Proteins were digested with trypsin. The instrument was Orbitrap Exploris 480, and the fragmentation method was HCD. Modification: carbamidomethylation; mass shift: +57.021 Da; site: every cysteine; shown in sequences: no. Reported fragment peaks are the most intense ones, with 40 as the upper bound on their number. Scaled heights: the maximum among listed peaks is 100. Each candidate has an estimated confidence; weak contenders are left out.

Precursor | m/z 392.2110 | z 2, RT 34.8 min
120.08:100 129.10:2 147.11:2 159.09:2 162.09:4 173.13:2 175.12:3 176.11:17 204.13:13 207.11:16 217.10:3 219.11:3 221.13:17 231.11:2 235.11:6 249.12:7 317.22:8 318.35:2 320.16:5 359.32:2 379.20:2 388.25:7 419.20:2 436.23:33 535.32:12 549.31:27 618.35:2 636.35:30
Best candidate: FSIGFGR (95%)
Precursor error: -0.1 ppm
Matched intensity: 67%
Cleavages seen: 5 of 6
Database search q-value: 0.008
Order not fixed by the main ion series: F5-G6
Interpreted peaks:
120.08 100 imm. F
129.10 2 ?
147.11 2 ?
159.09 2 ?
162.09 4 ?
173.13 2 ?
175.12 3 y1
176.11 17 ?
204.13 13 ?
207.11 16 a2
217.10 3 b2-18
219.11 3 ?
221.13 17 ?
231.11 2 ?
235.11 6 b2
249.12 7 ?
317.22 8 ?
318.35 2 ?
320.16 5 ?
359.32 2 ?
379.20 2 y3
388.25 7 ?
419.20 2 y4-17
436.23 33 y4
535.32 12 ?
549.31 27 y5
618.35 2 ?
636.35 30 y6